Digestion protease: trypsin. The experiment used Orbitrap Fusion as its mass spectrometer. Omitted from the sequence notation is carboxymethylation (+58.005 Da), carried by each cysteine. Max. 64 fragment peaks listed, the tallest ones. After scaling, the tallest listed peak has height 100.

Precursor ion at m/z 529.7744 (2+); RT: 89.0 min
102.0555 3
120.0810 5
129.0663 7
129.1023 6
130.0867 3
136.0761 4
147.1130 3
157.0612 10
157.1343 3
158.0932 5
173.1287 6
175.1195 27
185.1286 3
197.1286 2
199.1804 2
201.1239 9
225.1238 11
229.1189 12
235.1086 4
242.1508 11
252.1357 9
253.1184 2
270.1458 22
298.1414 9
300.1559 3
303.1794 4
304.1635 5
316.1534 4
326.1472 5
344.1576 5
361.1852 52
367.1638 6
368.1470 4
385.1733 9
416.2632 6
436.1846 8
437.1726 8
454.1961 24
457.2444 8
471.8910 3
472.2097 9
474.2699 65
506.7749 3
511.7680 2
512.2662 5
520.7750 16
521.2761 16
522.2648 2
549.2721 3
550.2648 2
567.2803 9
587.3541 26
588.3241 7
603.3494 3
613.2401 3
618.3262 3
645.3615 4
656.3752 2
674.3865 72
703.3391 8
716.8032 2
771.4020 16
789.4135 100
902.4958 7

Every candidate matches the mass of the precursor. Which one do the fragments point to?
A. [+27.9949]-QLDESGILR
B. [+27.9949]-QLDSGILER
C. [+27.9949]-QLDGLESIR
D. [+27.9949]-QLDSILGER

Select D ([+27.9949]-QLDSILGER).

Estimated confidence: fairly high, 90%
Peak identities: 175.1195 is y1, 304.1635 is y2, 361.1852 is y3, 474.2699 is y4, 587.3541 is y5, 674.3865 is y6, 789.4135 is y7, 902.4958 is y8, 157.0612 is b1, 270.1458 is b2, 385.1733 is b3, 472.2097 is b4, 158.0932 is y1-NH3, 344.1576 is y3-NH3, 457.2444 is y4-NH3, 656.3752 is y6-H2O, 771.4020 is y7-H2O, 252.1357 is b2-H2O, 253.1184 is b2-NH3, 367.1638 is b3-H2O, 368.1470 is b3-NH3, 454.1961 is b4-H2O, 567.2803 is b5-H2O, 129.0663 is a1, 242.1508 is a2, 520.7750 is p-H2O 2+, 173.1287 is internal-SI-CO, 201.1239 is internal-SI, 229.1189 is internal-LD, 298.1414 is internal-LDS-H2O, 300.1559 is internal-LGE, 316.1534 is internal-LDS, 102.0555 is imm E, 521.2761 is p-H2O 2+ 13C